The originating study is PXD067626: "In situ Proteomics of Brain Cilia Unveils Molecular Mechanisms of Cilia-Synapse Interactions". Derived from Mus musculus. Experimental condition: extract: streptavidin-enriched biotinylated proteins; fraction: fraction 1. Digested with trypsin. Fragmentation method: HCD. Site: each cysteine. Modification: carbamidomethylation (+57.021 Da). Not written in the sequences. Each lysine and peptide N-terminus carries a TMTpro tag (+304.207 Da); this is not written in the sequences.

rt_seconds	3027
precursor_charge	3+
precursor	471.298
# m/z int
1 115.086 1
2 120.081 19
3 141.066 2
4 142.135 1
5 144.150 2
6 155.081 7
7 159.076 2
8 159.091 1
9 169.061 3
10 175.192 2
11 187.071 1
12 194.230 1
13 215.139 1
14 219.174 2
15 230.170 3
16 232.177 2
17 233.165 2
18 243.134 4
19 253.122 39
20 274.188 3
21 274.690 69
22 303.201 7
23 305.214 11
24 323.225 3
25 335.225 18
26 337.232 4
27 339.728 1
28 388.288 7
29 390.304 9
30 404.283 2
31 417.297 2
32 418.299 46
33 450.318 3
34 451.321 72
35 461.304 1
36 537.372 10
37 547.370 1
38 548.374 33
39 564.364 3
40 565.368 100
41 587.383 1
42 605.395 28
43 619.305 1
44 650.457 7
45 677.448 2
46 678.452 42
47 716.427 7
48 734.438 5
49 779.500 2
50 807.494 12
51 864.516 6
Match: LFLQ[+0.9840]GPK, 99%
Modified residues: deamidation on Q4 | Monoisotopic mass: 1410.8732 Da | Intensity explained: 82% | Bonds covered: 6 of 6 | Observed mass: 1410.872 Da | Order taken from the database: none
Identified fragments: 120.081 -> Imm-F, 155.081 -> int GP, 159.076 -> int Q[+0.9840]G-CO, 187.071 -> int Q[+0.9840]G, 215.139 -> int LQ[+0.9840]-CO, 243.134 -> int LQ[+0.9840], 274.690 -> y2(2+), 303.201 -> y3(2+), 305.214 -> cleaved tag, 390.304 -> a1, 418.299 -> b1, 451.321 -> y1, 537.372 -> a2, 548.374 -> y2, 565.368 -> b2, 587.383 -> y3-H2O, 605.395 -> y3, 650.457 -> a3, 678.452 -> b3, 716.427 -> y4-H2O, 734.438 -> y4, 779.500 -> a4, 807.494 -> b4, 864.516 -> b5